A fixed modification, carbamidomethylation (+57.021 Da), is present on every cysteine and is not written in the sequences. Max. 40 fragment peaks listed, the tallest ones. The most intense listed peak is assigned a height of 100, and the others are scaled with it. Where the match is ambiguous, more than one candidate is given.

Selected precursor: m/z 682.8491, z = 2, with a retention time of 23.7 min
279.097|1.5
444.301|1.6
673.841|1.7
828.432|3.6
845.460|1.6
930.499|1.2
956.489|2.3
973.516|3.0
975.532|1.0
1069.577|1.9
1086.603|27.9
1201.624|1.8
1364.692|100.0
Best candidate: YDIGAGTNEIRR, 0.90
PTMs: none
Formula: C57H93N19O20
Calculated monoisotopic mass: 1363.6844 Da
Error: -0.6 ppm
Intensity explained: 98%
Protein match: Isovaleryl-CoA dehydrogenase, mitochondrial (CCNA_02254, A0A0H3C9D3)
Protein positions: 365-376
Protein's organism: Caulobacter vibrioides
Cleavage: one end was not made by the enzyme
Order not shown by the fragments: G4-A5, G6-E9, I10-R12
Matched peaks:
279.097|1.5 <b2>
444.301|1.6 <y3>
673.841|1.7 <precursor-H2O++>
828.432|3.6 <y7-NH3>
845.460|1.6 <y7>
930.499|1.2 <unknown>
956.489|2.3 <y9-NH3>
973.516|3.0 <y9>
975.532|1.0 <unknown>
1069.577|1.9 <y10-NH3>
1086.603|27.9 <y10>
1201.624|1.8 <y11>
1364.692|100.0 <precursor>

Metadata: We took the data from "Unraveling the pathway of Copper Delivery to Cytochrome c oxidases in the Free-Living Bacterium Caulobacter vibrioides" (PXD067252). Species of origin: Caulobacter vibrioides NA1000. Experimental condition: strain: NA1000; material: whole cells. Digestion enzyme: trypsin. The instrument in this experiment was timsTOF Pro.